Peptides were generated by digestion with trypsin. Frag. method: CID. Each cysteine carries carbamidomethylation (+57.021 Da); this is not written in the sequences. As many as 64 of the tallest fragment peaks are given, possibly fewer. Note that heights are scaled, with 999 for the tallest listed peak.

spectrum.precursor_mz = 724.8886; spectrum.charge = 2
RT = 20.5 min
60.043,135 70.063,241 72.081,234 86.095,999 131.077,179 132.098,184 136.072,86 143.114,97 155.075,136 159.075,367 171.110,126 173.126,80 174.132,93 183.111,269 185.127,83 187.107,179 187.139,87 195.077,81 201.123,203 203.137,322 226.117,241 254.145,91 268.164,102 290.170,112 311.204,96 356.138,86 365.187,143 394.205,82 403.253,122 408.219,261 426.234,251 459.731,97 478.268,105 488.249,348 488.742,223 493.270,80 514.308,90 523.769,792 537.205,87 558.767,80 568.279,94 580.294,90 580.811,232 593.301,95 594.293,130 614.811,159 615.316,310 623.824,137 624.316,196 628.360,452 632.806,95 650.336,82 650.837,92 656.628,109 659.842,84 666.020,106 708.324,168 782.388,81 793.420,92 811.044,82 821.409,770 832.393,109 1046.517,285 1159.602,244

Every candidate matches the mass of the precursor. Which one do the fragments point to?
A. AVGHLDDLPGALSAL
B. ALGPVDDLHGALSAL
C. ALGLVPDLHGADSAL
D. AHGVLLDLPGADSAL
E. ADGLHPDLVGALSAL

A. Matched b and y fragment ions: 16 for A, 10 for B, 5 for C, 6 for D and 9 for E.

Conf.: high
What each peak is: 203.137 y2 +AL; 290.170 y3 +S; 403.253 y4 +L; 628.360 y7 +PGA; 171.110 b2 +AV; 365.187 b4 +GH; 478.268 b5 +L; 593.301 b6 +D; 708.324 b7 +D; 821.409 b8 +L; 459.731 b9 2+ +P; 488.249 b10 2+ +G; 1046.517 b11 +A; 523.769 b11 2+; 1159.602 b12 +L; 580.294 b12 2+; 623.824 b13 2+ +S; 185.127 y2-H2O; 614.811 b13-H2O 2+; 650.336 b14-H2O 2+; 143.114 a2; 159.075 int SA; 173.126 int LS-CO; 183.111 int LS-H2O; 201.123 int LS; 226.117 int PGA; 268.164 int LPG; 426.234 int PGALS; 60.043 imm S; 70.063 imm P; 72.081 imm V; 86.095 imm L/I; 650.837 b14-H2O 2+ isotope